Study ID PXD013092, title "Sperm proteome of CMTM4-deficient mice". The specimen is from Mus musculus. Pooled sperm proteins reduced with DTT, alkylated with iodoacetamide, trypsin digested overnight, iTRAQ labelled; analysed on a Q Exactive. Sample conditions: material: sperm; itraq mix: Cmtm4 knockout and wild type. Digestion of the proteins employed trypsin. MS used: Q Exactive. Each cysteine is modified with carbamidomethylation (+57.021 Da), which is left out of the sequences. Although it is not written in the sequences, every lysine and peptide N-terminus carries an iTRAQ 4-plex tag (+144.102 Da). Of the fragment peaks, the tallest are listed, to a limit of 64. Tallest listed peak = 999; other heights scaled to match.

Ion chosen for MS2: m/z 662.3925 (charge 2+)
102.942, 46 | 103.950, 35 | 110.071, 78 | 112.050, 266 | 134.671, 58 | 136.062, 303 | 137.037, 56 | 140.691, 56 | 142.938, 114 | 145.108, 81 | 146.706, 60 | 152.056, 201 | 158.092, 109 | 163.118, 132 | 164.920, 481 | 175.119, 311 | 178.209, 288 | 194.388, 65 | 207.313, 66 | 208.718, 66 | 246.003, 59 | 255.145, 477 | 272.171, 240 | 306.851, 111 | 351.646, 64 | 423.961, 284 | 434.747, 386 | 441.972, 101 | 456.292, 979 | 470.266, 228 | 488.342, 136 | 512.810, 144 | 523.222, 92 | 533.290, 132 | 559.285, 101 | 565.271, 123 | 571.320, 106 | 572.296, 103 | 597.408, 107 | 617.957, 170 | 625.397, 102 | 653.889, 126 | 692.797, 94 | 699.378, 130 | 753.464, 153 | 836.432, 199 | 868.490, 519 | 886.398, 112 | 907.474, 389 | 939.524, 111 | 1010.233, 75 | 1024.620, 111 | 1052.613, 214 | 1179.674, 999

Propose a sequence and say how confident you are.
KAHQDALPR (99%)

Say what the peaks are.
175.119 (y1); 272.171 (y2); 456.292 (y4); 571.320 (y5); 699.378 (y6); 836.432 (y7); 907.474 (y8); 488.342 (b2); 625.397 (b3); 753.464 (b4); 868.490 (b5); 434.747 (b5++); 939.524 (b6); 470.266 (b6++); 1052.613 (b7); 158.092 (y1-NH3); 255.145 (y2-NH3); 597.408 (a3); 1024.620 (a7); 110.071 (Imm-H); 145.108 (cleaved tag)

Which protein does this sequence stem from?
Carnitine O-acetyltransferase (Crat, P47934), residues 29 to 37.